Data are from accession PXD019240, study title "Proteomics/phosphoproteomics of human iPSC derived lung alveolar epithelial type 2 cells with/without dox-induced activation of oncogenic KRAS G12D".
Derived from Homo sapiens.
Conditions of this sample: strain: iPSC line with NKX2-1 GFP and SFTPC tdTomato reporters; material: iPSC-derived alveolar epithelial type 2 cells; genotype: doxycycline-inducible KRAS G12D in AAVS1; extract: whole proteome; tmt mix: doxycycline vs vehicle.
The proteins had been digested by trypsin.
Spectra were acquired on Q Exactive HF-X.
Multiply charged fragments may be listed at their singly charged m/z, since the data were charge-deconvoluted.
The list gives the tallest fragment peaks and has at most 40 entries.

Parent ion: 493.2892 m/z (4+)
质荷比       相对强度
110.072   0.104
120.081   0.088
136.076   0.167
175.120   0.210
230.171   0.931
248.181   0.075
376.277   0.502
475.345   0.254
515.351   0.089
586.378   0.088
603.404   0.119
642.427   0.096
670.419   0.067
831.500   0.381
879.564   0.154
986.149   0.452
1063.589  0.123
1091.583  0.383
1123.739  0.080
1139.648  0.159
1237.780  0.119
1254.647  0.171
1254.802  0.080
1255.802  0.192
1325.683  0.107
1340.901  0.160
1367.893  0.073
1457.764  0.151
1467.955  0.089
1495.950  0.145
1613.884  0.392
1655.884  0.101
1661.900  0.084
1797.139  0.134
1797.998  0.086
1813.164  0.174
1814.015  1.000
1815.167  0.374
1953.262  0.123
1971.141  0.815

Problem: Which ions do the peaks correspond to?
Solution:
y1	376.277
y5	879.564
y7	1139.648
b3	831.500
b5	1091.583
b6	1254.647
b7	1325.683
y2-17	515.351
a5	1063.589
immonium Y	136.076
cleaved tag	230.171

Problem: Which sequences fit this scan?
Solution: (tmt)-K(tmt)EDMEYALRK(tmt) (prob. 0.99)

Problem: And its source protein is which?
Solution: Serine/arginine-rich splicing factor 9 (SRSF9, Q13242), residues 155 to 164.

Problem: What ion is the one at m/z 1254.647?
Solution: That's b6 at m/z 1254.647, in other words the first 6 residues (KEDMEY), charge 1+.